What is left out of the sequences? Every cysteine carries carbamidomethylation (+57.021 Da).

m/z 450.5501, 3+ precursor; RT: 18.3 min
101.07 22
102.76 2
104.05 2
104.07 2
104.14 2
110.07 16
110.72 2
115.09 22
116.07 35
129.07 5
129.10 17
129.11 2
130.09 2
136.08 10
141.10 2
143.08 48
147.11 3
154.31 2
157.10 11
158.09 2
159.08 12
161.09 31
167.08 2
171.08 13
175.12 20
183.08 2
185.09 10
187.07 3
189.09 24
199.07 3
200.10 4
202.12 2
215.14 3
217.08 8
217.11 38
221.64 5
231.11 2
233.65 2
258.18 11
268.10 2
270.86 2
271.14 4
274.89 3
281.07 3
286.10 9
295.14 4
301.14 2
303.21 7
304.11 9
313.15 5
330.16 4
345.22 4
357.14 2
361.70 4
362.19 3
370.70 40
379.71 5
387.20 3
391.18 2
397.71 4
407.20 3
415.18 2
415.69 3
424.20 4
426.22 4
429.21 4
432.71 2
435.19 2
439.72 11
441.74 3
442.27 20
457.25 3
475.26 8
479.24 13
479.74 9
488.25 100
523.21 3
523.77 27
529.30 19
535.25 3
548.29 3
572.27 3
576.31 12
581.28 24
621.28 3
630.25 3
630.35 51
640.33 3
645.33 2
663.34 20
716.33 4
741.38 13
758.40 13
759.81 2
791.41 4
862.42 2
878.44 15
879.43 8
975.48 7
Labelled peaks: 147.11 (y(1) +K), 303.21 (y(2) +R), 475.26 (y(4) +GD), 576.31 (y(5) +T), 663.34 (y(6) +S), 791.41 (y(7) +Q), 878.44 (y(8) +S), 439.72 (y(8)²⁺), 975.48 (y(9) +P), 488.25 (y(9)²⁺), 523.77 (y(10)²⁺ +A), 581.28 (y(11)²⁺ +D), 189.09 (b(2) +ST), 304.11 (b(3) +D), 129.10 (y(1)-H2O), 130.09 (y(1)-NH3), 457.25 (y(4)-H2O), 645.33 (y(6)-H2O), 387.20 (y(7)-H2O²⁺), 479.24 (y(9)-H2O²⁺), 479.74 (y(9)-NH3²⁺), 171.08 (b(2)-H2O), 286.10 (b(3)-H2O), 357.14 (b(4)-H2O), 161.09 (a(2)), 295.14 (internal PSQ-H2O), 313.15 (internal PSQ), 101.07 (imm. Q)
First choice: STDAPSQSTGDRK, probability 0.99
PTMs: none
Monoisotopic mass: 1348.6219 Da
Precursor error: +4.9 ppm
Bonds covered: 10 of 12
Order not shown by the fragments: S1-T2, G10-D11

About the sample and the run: In terms of species, the sample is from Homo sapiens. Enzyme: trypsin. Fragmentation was carried out by HCD.